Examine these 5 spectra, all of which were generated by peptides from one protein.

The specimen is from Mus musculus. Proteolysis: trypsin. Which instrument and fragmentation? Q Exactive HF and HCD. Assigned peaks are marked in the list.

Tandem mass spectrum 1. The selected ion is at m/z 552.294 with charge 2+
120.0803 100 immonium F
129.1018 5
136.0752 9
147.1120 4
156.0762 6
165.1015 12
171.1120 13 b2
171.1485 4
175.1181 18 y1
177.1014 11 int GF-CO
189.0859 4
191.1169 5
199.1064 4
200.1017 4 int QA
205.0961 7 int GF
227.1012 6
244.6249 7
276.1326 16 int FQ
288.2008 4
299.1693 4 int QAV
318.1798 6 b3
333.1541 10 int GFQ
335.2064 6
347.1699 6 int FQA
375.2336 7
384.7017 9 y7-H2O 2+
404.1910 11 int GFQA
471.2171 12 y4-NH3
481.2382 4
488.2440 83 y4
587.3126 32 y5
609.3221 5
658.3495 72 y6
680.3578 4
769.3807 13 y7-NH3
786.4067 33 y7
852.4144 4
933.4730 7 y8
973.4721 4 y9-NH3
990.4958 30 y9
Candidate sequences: {"IGFQAVPSER": "99%"}

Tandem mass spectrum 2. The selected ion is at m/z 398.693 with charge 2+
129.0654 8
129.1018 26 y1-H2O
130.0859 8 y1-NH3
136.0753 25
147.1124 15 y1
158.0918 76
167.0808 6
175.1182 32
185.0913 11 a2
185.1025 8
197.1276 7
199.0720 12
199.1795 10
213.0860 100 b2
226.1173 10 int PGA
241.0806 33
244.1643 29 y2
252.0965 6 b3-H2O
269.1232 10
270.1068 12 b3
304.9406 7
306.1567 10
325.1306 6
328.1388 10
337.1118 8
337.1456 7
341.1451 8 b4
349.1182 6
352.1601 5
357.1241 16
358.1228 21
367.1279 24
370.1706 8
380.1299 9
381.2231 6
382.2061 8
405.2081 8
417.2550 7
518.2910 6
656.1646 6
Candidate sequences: {"DPGAPDPK": "99%"}

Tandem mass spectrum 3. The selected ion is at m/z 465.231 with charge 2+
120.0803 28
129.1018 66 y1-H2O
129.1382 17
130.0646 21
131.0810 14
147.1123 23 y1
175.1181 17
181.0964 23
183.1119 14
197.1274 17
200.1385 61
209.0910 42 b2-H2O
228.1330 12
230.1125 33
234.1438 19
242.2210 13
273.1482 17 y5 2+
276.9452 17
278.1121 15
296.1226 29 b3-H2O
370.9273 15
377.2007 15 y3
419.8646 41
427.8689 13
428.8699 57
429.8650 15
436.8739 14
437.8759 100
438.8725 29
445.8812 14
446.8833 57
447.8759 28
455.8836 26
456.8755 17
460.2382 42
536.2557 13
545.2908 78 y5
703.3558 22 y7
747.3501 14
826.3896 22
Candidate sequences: {"EPSAPATEK": "98%"}

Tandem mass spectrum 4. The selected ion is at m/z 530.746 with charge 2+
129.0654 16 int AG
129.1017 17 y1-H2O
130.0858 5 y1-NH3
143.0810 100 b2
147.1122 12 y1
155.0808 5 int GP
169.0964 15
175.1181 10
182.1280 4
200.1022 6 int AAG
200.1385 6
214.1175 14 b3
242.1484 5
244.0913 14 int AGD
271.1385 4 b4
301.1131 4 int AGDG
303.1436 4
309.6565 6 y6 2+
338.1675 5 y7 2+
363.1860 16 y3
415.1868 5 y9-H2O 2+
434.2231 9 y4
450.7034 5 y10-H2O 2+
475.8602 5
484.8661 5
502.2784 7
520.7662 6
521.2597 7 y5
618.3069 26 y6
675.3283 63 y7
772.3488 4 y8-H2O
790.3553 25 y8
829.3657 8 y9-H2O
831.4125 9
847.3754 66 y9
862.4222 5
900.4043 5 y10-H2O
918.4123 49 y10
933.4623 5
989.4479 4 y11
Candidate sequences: {"AAAGDGPSASEK": "99%"}

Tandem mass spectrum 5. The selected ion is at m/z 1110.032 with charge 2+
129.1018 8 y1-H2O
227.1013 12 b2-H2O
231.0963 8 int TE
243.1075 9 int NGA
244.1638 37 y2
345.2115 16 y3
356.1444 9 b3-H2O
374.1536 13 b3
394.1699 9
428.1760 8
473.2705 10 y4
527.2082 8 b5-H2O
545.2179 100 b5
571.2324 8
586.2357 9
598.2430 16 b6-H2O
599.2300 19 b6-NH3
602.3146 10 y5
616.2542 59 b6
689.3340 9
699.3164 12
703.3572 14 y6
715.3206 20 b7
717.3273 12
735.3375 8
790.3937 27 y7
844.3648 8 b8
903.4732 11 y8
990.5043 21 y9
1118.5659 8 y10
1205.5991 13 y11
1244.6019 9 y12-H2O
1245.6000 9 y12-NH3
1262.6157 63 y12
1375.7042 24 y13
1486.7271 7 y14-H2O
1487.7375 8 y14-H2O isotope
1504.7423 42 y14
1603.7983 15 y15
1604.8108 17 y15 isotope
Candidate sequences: {"[+42.0106]-TTENGAVELGSQSLSTEQTPK": "99%"}

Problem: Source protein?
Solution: Myosin light chain kinase 2, skeletal/cardiac muscle (Mylk2, Q8VCR8).

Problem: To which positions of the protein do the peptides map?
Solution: TTENGAVELGSQSLSTEQTPK (2-22), AAAGDGPSASEK (23-34), EPSAPATEK (35-43), DPGAPDPK (53-60), IGFQAVPSER (245-254).

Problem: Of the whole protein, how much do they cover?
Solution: In residues: 60 of 613, or 10%.